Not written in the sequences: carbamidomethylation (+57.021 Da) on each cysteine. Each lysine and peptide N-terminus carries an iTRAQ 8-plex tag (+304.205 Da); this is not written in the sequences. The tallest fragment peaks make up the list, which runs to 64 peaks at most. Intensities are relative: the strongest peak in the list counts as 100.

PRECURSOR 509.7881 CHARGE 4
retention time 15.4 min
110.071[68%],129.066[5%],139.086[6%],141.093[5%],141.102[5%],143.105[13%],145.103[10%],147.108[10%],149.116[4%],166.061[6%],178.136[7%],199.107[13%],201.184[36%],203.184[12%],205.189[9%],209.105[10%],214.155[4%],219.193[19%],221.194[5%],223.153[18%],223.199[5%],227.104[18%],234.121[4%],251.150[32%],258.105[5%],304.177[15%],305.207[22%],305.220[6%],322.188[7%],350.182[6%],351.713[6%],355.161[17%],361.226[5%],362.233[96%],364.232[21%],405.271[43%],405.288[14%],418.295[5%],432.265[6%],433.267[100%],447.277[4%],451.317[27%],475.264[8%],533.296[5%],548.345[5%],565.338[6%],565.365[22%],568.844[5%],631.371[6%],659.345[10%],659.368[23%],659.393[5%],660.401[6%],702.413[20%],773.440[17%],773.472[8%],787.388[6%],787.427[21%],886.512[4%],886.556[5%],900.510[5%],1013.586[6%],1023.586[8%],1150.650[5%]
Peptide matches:
1. GAPEQILHLAHNK 0.99
Modified residues: only the fixed ones
Calculated monoisotopic mass: 2035.1788 Da
Error: -27.2 ppm
Bond coverage: 11 of 12
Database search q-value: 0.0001
Fragment assignments:
- 110.071: imm H
- 199.107: internal-PE-CO
- 209.105: internal-AH
- 223.153: internal-LH-CO
- 227.104: internal-PE
- 251.150: internal-LH
- 258.105: internal-EQ
- 322.188: internal-HLA
- 351.713: y3++
- 355.161: internal-PEQ
- 362.233: b1
- 364.232: internal-ILH
- 405.271: a2
- 433.267: b2
- 451.317: y1
- 548.345: y2-NH3
- 565.365: y2
- 568.844: y7++
- 631.371: a4
- 659.368: b4
- 702.413: y3
- 773.472: y4
- 787.427: b5
- 886.556: y5
- 900.510: b6
- 1013.586: b7
- 1023.586: y6
- 1150.650: b8

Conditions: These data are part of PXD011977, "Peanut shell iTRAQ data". Species of origin: Arachis hypogaea. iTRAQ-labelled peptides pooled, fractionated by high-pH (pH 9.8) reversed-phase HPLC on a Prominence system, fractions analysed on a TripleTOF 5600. Digestion protease: trypsin. Tandem mass spectra were obtained on TripleTOF 5600.